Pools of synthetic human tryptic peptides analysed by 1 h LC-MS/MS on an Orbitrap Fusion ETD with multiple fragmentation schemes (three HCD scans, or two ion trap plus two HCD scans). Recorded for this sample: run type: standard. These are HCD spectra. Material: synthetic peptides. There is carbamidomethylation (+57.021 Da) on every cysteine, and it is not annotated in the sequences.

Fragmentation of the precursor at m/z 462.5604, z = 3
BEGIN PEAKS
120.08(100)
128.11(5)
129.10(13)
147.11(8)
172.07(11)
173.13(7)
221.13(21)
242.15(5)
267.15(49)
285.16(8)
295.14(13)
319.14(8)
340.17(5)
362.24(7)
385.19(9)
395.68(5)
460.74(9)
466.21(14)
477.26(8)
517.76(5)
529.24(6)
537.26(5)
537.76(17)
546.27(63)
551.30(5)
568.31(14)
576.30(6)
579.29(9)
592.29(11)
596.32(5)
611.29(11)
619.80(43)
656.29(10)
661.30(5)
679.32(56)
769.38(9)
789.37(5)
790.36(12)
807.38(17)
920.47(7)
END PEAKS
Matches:
1. FFGNLQSDDSKK (confidence 0.99)
Modifications: none
Elemental formula: C61H92N16O21
Theoretical neutral mass: 1384.6623 Da
Mass error: -2.1 ppm
Explained intensity: 84%
Peak assignments: y1 at 147.11, y3 at 362.24, y4 at 477.26, y5 at 592.29, y6 at 679.32, y6^2 at 340.17, y7 at 807.38, y8 at 920.47, y8^2 at 460.74, y9^2 at 517.76, y10^2 at 546.27, y11^2 at 619.80, b2 at 295.14, b4 at 466.21, b5 at 579.29, y1-18 at 129.10, y7-18 at 789.37, y7-17 at 790.36, y7-17^2 at 395.68, y10-18^2 at 537.26, y10-17^2 at 537.76, y11-17^2 at 611.29, a2 at 267.15, internal-GN at 172.07, internal-LQ at 242.15, internal-GNL at 285.16, internal-FGN at 319.14, immonium F at 120.08